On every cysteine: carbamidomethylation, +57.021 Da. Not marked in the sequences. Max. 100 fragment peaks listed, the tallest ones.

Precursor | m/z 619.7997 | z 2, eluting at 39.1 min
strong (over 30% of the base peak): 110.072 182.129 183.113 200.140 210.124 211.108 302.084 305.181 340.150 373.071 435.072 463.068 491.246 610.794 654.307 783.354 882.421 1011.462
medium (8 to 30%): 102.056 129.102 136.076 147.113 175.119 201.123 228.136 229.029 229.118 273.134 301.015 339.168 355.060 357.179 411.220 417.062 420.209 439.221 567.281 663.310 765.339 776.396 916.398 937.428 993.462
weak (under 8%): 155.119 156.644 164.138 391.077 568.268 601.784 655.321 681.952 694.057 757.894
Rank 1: QVEVEYADGTK (prob. 0.99)
Mods: none | Monoisotopic mass: 1237.5826 Da | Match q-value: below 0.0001 | Order taken from the database: Q1-V2, G9-T10
Ions assigned: [(610.794, "p-H2O^2"), (783.354, "y7"), (1011.462, "y9"), (654.307, "y6"), (305.181, "y3"), (200.140, "a2"), (340.150, "b3-NH3"), (882.421, "y8"), (491.246, "y5"), (211.108, "b2-NH3"), (210.124, "b2-H2O"), (129.102, "y1-H2O"), (339.168, "b3-H2O"), (147.113, "y1"), (420.209, "y4"), (102.056, "imm(E)"), (136.076, "imm(Y)"), (228.136, "b2"), (357.179, "b3"), (229.118, "internal-VE"), (567.281, "b5-H2O"), (765.339, "y7-H2O"), (993.462, "y9-H2O"), (201.123, "internal-VE-CO"), (439.221, "b4-NH3"), (916.398, "b8-H2O"), (568.268, "b5-NH3")]

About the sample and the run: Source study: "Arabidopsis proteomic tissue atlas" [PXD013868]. The sample comes from Arabidopsis thaliana. The sample: strain: Columbia-0; genotype: wild type. The protease here was trypsin. The measurements used Q Exactive HF as the mass spectrometer and HCD for fragmentation.